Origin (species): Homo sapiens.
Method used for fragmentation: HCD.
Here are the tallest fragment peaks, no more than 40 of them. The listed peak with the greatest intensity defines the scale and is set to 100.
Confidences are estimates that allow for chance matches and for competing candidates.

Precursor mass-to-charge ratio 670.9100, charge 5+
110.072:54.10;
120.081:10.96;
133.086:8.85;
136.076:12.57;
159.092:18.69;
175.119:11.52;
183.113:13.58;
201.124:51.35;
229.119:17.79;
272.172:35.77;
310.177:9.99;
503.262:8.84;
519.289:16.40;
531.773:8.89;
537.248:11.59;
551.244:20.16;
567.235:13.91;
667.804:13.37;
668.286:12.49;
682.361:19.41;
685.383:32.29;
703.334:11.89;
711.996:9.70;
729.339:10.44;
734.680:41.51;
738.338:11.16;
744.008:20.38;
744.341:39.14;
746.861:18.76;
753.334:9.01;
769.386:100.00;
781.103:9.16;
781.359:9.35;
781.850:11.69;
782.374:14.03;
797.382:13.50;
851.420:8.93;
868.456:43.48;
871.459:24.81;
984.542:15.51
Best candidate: (carb)-VLWHC(cam)HLC(cam)PSSTEHASASANGHVSYSAVSR (0.90)
Formula: C141H212N46O46S2
Theoretical neutral mass: 3349.5105 Da
Bond coverage: 10 of 29
From protein: Poliovirus receptor (PVR, P15151)
Position in protein: 374-403
Organism: Homo sapiens
Neutral mass: 3349.514 Da
Assigned peaks: 175.119 is y1, 519.289 is y5, 682.361 is y6, 769.386 is y7, 868.456 is y8, 503.262 is y9++, 531.773 is y10++, 746.861 is y15++, 782.374 is y16++, 734.680 is y22+++, 851.420 is y8-NH3, 110.072 is imm(H), 136.076 is imm(Y), 159.092 is imm(W)